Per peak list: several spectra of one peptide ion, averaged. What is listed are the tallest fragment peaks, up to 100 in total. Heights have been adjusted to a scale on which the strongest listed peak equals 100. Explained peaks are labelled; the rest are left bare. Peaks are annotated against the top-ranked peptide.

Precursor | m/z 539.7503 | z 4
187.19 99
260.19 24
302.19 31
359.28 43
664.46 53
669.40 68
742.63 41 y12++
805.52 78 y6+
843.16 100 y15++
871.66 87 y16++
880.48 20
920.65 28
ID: LWDGSGGNNHAIEHYEQTK
Match probability: 60%
Next best: anything else (40%)

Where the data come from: The sample was prepared from Zea mays. Acquired with HCD fragmentation. Low-resolution MS/MS; allow 0.5 m/z on fragment masses.